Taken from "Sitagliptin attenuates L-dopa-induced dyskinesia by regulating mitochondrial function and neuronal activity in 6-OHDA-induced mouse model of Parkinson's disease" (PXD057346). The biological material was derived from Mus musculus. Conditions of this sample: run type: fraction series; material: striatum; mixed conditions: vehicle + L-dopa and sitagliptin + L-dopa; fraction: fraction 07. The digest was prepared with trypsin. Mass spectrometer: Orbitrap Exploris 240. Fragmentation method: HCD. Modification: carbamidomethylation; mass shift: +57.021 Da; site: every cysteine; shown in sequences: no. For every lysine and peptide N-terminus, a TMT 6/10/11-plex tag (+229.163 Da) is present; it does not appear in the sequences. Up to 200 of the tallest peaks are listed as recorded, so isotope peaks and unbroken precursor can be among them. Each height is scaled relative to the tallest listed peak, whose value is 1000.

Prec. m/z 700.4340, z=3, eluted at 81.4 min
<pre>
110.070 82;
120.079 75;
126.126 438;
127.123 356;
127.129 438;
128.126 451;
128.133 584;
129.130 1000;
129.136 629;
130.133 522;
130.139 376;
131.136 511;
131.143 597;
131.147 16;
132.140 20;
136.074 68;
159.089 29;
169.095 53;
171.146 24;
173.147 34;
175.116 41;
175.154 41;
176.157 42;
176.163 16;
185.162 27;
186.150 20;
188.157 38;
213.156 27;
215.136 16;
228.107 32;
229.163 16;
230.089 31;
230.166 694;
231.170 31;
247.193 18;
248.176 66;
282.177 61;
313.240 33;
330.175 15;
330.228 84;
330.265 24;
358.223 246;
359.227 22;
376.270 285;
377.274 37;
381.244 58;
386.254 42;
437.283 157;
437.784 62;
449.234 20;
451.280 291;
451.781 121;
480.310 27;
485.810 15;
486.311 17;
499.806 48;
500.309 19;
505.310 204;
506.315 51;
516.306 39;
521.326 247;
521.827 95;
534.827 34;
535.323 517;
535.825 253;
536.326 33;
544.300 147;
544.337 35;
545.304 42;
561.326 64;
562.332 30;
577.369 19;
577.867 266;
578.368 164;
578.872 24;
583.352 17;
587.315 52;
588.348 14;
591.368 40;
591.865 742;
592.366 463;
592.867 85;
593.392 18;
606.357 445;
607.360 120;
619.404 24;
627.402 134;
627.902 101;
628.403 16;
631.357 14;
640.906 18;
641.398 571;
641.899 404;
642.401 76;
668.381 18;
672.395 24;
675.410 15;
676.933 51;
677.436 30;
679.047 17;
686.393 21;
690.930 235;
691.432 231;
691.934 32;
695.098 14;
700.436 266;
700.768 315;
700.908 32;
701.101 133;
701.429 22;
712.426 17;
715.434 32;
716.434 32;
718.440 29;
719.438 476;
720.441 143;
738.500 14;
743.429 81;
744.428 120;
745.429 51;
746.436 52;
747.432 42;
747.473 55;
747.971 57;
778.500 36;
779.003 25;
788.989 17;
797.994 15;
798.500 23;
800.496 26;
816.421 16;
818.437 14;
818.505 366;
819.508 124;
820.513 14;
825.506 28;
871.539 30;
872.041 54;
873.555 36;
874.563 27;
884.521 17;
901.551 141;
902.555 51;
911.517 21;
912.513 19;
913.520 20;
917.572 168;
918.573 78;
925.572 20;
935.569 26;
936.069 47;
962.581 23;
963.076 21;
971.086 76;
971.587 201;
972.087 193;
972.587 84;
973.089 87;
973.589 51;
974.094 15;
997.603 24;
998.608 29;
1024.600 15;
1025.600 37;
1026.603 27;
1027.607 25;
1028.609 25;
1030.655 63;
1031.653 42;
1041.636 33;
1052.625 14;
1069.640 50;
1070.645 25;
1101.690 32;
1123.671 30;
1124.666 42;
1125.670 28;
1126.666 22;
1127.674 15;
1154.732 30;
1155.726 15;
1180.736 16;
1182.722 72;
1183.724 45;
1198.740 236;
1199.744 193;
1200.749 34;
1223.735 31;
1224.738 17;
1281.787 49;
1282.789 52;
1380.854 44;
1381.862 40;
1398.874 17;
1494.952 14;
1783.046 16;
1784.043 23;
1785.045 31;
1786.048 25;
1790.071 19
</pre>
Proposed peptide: QWKPALVVLTEK
Assignment confidence: 0.99
Lower-ranked matches: -
Modifications: only the fixed ones | Chemical formula: C91[13C]12H170N19[15N]3O23 | Monoisotopic mass: 2098.3123 Da | Cleavages seen: 11 of 11 | Observed mass: 2098.280 Da
Ion assignments:
126.13	tag reporter
127.12	tag reporter
127.13	tag reporter
128.13	tag reporter
128.13	tag reporter
129.13	tag reporter
129.14	tag reporter
130.13	tag reporter
130.14	tag reporter
131.14	tag reporter
131.14	tag reporter
131.15	tag reporter
132.14	tag reporter 13C
159.09	immonium W
169.10	internal-PA
185.16	internal-LV-CO
213.16	internal-LV
215.14	internal-LT
230.17	intact tag
231.17	intact tag 13C
282.18	internal-PAL
330.23	a(1)
358.22	b(1)
359.23	b(1) 13C
376.27	y(1)
377.27	y(1) 13C
381.24	internal-PALV
451.28	b(3)++
451.78	b(3)++ 13C
480.31	internal-PALVV
499.81	b(4)++
500.31	b(4)++ 13C
505.31	y(2)
506.32	y(2) 13C
516.31	a(2)
535.32	b(5)++
535.83	b(5)++ 13C
536.33	b(5)++ 13C2
544.30	b(2)
544.34	internal-WK
545.30	b(2) 13C
583.35	b(6)-NH3++
588.35	y(3)-H2O
591.87	b(6)++
592.37	b(6)++ 13C
592.87	b(6)++ 13C2
593.39	internal-PALVVL
606.36	y(3)
607.36	y(3) 13C
641.40	b(7)++
641.90	b(7)++ 13C
642.40	b(7)++ 13C2
690.93	b(8)++
691.43	b(8)++ 13C
691.93	b(8)++ 13C2
700.44	precursor+++
700.77	precursor+++ 13C
701.10	precursor+++ 13C2
701.43	y(4)-H2O
712.43	internal-WKPA
719.44	y(4)
720.44	y(4) 13C
747.47	b(9)++
747.97	b(9)++ 13C
778.50	y(10)++
779.00	y(10)++ 13C
788.99	b(10)-H2O++
797.99	b(10)++
798.50	b(10)++ 13C
800.50	y(5)-H2O
818.51	y(5)
819.51	y(5) 13C
820.51	y(5) 13C2
871.54	y(11)++
872.04	y(11)++ 13C
873.56	a(3)
874.56	a(3) 13C
884.52	b(3)-NH3
901.55	b(3)
902.56	b(3) 13C
917.57	y(6)
918.57	y(6) 13C
998.61	b(4)
1030.66	y(7)
1031.65	y(7) 13C
1069.64	b(5)
1070.65	b(5) 13C
1101.69	y(8)
1154.73	a(6)
1155.73	a(6) 13C
1180.74	y(9)-H2O
1182.72	b(6)
1183.72	b(6) 13C
1198.74	y(9)
1199.74	y(9) 13C
1200.75	y(9) 13C2
1281.79	b(7)
1282.79	b(7) 13C
1380.85	b(8)
1381.86	b(8) 13C